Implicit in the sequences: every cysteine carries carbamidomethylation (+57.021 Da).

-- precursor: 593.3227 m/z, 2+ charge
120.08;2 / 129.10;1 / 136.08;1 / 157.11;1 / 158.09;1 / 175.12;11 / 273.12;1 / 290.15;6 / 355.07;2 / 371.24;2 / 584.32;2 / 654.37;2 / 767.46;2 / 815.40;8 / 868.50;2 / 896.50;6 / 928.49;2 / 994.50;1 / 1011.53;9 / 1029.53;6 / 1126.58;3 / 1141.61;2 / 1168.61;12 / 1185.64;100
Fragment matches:
y1 175.12
y2 290.15
y6 815.40
y7 928.49
y8 1029.53
b3 371.24
b5 654.37
b6 767.46
b7 896.50
b8 1011.53
y1-H2O 157.11
y1-NH3 158.09
y2-NH3 273.12
b8-NH3 994.50
a7 868.50
p-H2O++ 584.32
p 1185.64
Call: RTIPWLEDR [high]
Mods: none; Molecular formula: C53H84N16O15; Precursor mass error: +0.5 ppm; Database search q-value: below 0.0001; Taxon: Homo sapiens; Order not fixed by the main ion series: P4-W5

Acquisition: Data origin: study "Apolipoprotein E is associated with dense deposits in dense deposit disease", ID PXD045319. Organism: Homo sapiens. Sample details: material: laser-microdissected glomeruli (FFPE kidney biopsy). Proteolysis: trypsin.